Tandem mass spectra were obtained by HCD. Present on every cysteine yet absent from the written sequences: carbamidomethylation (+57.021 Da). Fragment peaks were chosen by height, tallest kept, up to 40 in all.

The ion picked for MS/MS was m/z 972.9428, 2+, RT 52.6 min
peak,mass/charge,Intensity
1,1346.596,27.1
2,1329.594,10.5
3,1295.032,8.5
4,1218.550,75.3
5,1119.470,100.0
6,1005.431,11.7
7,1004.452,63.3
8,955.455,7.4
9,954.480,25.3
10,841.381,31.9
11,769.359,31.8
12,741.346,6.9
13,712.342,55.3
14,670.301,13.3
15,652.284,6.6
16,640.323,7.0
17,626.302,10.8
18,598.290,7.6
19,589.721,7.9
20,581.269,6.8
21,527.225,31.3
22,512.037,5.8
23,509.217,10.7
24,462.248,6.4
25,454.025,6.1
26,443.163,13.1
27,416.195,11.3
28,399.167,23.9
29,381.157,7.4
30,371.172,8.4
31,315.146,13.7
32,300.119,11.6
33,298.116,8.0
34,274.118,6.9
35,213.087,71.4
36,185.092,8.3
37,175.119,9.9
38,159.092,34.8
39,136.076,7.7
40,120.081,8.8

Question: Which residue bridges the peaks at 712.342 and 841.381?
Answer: Peak-to-peak difference 129.039; matches glutamate (E), residue mass 129.043.

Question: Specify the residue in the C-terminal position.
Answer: R (arginine).

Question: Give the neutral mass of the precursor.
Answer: By the relation M = (m/z − 1.00728) × 2, M is 1943.871 Da.

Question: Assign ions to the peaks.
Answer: 136.076 imm Y; 159.092 imm W; 175.119 y1+; 185.092 int SP; 213.087 int PD; 300.119 int SPD; 315.146 int WQ; 399.167 int PDW; 462.248 y3+; 527.225 int PDWQ; 581.269 b5-H2O+; 712.342 y5+; 841.381 y6+; 1004.452 y7+; 1119.470 y8+; 1218.550 y9+; 1329.594 y10-NH3+; 1346.596 y10+

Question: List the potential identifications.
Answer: LSPDWQVDYESYTWR
Est. probability: 0.99

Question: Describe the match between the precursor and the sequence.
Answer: Calculated m/z 972.9418 implies an error of +1.1 ppm.